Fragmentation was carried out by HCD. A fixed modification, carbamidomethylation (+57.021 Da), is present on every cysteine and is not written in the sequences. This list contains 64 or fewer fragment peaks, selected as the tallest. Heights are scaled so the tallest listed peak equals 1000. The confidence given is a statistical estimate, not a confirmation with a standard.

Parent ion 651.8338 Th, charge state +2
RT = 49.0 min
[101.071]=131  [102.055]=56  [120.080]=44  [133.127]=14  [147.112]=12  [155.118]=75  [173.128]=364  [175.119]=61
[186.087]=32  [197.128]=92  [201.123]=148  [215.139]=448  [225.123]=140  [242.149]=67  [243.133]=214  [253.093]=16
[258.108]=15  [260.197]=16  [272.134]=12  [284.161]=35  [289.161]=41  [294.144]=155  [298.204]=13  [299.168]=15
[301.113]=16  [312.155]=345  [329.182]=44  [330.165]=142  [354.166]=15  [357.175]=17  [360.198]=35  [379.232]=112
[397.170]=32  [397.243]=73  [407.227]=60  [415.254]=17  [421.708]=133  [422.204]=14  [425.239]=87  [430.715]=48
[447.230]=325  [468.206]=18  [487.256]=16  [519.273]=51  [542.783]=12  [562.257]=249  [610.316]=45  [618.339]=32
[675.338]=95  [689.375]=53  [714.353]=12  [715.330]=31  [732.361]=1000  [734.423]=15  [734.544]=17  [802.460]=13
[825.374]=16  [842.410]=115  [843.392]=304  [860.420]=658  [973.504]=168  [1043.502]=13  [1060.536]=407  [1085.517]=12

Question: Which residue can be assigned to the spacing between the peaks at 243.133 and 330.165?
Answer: Taking the difference yields 87.032, in agreement with serine (S), residue mass 87.032.

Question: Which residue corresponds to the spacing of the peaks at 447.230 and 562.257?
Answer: Observed 115.027, residue mass 115.027, matched to aspartate (D).

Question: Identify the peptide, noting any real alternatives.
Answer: ELSIQGLDSANR
Estimated probability: 0.99

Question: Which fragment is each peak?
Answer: 175.119: y(1) +R; 289.161: y(2) +N; 360.198: y(3) +A; 447.230: y(4) +S; 562.257: y(5) +D; 675.338: y(6) +L; 732.361: y(7) +G; 860.420: y(8) +Q; 430.715: y(8)^2+; 973.504: y(9) +I; 487.256: y(9)^2+; 1060.536: y(10) +S; 243.133: b(2) +EL; 330.165: b(3) +S; 272.134: y(2)-NH3; 714.353: y(7)-H2O; 715.330: y(7)-NH3; 842.410: y(8)-H2O; 843.392: y(8)-NH3; 421.708: y(8)-H2O^2+; 422.204: y(8)-NH3^2+; 1043.502: y(10)-NH3; 225.123: b(2)-H2O; 312.155: b(3)-H2O; 425.239: b(4)-H2O; 610.316: b(6)-H2O; 102.055: a(1); 215.139: a(2); 173.128: internal LS-CO; 186.087: internal QG; 201.123: internal LS; 242.149: internal IQ; 329.182: internal SIQ; 101.071: Imm-Q

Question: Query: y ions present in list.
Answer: y1, y2, y3, y4, y5, y6, y7, y8, y9 and y10.

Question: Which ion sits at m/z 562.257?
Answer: The ion observed at m/z 562.257 is y(5). It represents the last 5 residues (DSANR), charge 1+.

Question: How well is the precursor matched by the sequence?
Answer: The expected m/z is 651.8360, making the error -3.4 ppm.